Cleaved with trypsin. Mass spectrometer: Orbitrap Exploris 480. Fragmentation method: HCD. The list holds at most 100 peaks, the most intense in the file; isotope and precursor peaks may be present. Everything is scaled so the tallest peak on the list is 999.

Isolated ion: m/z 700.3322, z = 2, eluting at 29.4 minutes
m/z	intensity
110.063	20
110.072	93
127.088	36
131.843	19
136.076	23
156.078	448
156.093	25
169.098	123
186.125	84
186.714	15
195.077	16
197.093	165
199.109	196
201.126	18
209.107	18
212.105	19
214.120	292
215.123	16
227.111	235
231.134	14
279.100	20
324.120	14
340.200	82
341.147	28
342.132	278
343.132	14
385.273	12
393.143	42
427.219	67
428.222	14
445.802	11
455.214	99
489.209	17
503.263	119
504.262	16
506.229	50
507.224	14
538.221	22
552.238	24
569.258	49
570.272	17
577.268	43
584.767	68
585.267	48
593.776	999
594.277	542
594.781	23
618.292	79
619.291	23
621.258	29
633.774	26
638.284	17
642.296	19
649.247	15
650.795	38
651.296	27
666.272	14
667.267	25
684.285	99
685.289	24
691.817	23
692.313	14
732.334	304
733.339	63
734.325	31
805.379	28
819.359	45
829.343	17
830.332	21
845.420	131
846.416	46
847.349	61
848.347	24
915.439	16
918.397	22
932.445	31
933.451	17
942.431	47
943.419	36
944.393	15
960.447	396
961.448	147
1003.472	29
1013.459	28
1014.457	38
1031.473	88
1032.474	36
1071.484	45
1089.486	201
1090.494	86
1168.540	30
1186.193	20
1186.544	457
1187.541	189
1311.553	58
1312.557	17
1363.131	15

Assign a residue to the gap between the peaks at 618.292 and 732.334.
Subtraction gives 114.042, which matches the residue mass of asparagine (N) (114.043).

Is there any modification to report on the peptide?
No reportable modification.

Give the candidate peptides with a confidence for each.
VNPEDINDYLAH
Confidence: 99%
Close rivals: none

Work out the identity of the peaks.
H immonium at 110.07 | Y immonium at 136.08 | y1 at 156.08 | a2 at 186.13 | b2-NH3 at 197.09 | internal NP at 212.11 | b2 at 214.12 | b2 iso1 at 215.12 | internal DY at 279.10 | internal PED-H2O at 324.12 | y3 at 340.20 | internal NPE at 341.15 | internal PED at 342.13 | internal PED iso1 at 343.13 | internal NDY at 393.14 | internal PEDI at 455.21 | y4 at 503.26 | y4 iso1 at 504.26 | internal INDY at 506.23 | b5-NH3 at 538.22 | internal PEDIN at 569.26 | y10-H2O²⁺ at 584.77 | y10-H2O²⁺ iso1 at 585.27 | y10²⁺ at 593.78 | y10²⁺ iso1 at 594.28 | y10²⁺ iso2 at 594.78 | y5 at 618.29 | y5 iso1 at 619.29 | y11²⁺ at 650.80 | y11²⁺ iso1 at 651.30 | internal PEDIND at 684.29 | internal PEDIND iso1 at 685.29 | prec-NH3²⁺ at 691.82 | prec-NH3²⁺ iso1 at 692.31 | y6 at 732.33 | y6 iso1 at 733.34 | y7 at 845.42 | y8-H2O at 942.43 | y8-NH3 at 943.42 | y8 at 960.45 | y8 iso1 at 961.45 | y9-H2O at 1071.48 | y9 at 1089.49 | y9 iso1 at 1090.49 | y10-H2O at 1168.54 | y10 at 1186.54 | y10 iso1 at 1187.54

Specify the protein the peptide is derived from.
NADH-quinone oxidoreductase subunit F (GFC01_01525, A0A6N7ILZ8, Desulfofundulus thermobenzoicus), residues 155 to 166 (other genes whose proteins hold it: 1).